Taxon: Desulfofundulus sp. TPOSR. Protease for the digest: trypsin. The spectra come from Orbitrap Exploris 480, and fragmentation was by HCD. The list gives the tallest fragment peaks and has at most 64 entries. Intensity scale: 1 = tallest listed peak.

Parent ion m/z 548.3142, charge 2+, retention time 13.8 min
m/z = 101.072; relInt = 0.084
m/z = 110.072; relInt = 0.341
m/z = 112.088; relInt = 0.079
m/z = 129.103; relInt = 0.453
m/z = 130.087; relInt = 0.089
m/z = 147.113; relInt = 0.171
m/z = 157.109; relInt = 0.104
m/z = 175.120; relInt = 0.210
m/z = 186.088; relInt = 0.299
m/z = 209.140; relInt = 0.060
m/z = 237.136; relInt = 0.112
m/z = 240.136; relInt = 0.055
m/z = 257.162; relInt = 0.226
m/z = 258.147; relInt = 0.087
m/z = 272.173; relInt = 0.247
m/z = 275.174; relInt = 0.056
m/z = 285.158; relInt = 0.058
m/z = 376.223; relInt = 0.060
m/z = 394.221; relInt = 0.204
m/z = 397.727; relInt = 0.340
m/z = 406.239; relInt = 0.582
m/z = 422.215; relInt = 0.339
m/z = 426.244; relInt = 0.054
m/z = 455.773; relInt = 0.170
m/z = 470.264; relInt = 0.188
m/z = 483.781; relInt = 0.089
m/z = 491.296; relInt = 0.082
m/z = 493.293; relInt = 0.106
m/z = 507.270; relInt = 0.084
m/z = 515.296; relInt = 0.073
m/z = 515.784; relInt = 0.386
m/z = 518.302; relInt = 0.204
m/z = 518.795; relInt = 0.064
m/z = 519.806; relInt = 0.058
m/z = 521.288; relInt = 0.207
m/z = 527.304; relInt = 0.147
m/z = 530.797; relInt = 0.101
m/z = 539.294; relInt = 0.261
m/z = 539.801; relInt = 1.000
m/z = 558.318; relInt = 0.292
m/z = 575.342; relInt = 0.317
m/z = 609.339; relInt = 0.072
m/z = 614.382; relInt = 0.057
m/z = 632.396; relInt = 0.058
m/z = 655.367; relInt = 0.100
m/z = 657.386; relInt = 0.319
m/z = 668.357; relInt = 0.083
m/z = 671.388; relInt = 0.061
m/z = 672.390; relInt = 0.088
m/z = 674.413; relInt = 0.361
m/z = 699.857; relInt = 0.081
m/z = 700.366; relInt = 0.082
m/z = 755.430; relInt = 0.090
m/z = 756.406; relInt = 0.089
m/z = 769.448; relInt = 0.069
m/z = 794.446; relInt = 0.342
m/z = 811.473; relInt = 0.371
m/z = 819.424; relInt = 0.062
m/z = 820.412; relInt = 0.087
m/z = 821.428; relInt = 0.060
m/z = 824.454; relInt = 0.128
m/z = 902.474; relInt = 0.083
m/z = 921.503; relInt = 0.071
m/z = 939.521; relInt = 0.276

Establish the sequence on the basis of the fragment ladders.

For the precursor at m/z 548.3142 in charge state 2+, the neutral mass is 1094.614 Da.

The y ions, taken from the C-terminus, build up from water plus a proton (19.018):
y1 175.120: +156.102 = R
y2 272.173: +97.053 = P
y4 575.342: +303.169 = maybe F + R; order not shown
y5 674.413: +99.071 = V
y6 811.473: +137.060 = H
Between the last y ion and the whole peptide (MH+): 284.15 = maybe Q + R; order not shown

b series read N-terminus first; origin at a proton (1.007):
b? 186.088: +185.081 = maybe A + N, or G + Q; order not shown
b? 285.158: +99.070 = V
b? 422.215: +137.057 = H
b? 521.288: +99.073 = V
b? 668.357: +147.069 = F
b? 824.454: +156.097 = R
b? 921.503: +97.049 = P
(MH+ - H2O) less the final b ion: 156.11 = R

Sequence with mass gaps: <gap 185.081>VHVFRPR.

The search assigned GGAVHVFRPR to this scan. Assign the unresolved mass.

Gap 185.081 -> GGA (185.080)
Total: 1094.610 Da calculated, 1094.614 Da from the precursor.

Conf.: 99%
Labelled peaks:
110.072 H immonium
112.088 R-NH3 immonium
157.109 y1-H2O
175.120 y1
186.088 b3
209.140 int VH-CO
237.136 int VH
257.162 a4
272.173 y2
285.158 b4
394.221 a5
397.727 y6-NH3²⁺
406.239 y6²⁺
422.215 b5
455.773 y7²⁺
491.296 y8²⁺
493.293 a6
519.806 y9²⁺
521.288 b6
539.801 parent-NH3²⁺
558.318 y4-NH3
575.342 y4
657.386 y5-NH3
668.357 b7
674.413 y5
794.446 y6-NH3
811.473 y6
824.454 b8
921.503 b9